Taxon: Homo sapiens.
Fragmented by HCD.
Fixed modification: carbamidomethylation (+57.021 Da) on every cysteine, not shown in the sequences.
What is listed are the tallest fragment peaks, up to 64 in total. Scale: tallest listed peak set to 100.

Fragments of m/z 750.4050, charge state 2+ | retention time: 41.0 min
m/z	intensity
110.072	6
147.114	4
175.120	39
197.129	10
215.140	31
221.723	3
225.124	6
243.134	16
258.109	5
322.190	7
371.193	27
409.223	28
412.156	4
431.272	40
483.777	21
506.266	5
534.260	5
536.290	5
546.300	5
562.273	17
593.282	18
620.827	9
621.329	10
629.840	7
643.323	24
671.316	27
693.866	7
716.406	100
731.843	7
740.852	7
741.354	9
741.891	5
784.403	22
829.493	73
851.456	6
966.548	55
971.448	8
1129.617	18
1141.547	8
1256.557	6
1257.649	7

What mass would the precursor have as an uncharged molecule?
1498.795 Da, calculated as (m/z − 1.00728) × 2.

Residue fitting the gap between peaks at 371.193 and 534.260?
Here the gap is 163.067, a match for tyrosine (Y) with its residue mass of 163.063.

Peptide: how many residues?
Its length is 12 residues.

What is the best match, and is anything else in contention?
1) LEQYHLGLDQKR (confidence 99%)

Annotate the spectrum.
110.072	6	imm. H
147.114	4	unassigned
175.120	39	y1
197.129	10	unassigned
215.140	31	a2
221.723	3	unassigned
225.124	6	b2-H2O
243.134	16	b2
258.109	5	int(EQ)
322.190	7	unassigned
371.193	27	b3
409.223	28	unassigned
412.156	4	unassigned
431.272	40	y3
483.777	21	y8 2+
506.266	5	unassigned
534.260	5	b4
536.290	5	unassigned
546.300	5	y4
562.273	17	unassigned
593.282	18	unassigned
620.827	9	y10-NH3 2+
621.329	10	y10-NH3 2+ isotope
629.840	7	unassigned
643.323	24	a5
671.316	27	b5
693.866	7	y11 2+
716.406	100	y6
731.843	7	unassigned
740.852	7	unassigned
741.354	9	unassigned
741.891	5	p-NH3 2+
784.403	22	b6
829.493	73	y7
851.456	6	unassigned
966.548	55	y8
971.448	8	unassigned
1129.617	18	y9
1141.547	8	unassigned
1256.557	6	unassigned
1257.649	7	unassigned

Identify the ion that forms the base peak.
m/z 716.406 = y6; the last 6 residues (GLDQKR), charge 1+.

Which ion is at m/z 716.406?
The ion y6 accounts for m/z 716.406: the last 6 residues (GLDQKR), charge 1+.

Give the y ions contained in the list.
y1, y3, y4, y6, y7, y8, y9 and y11.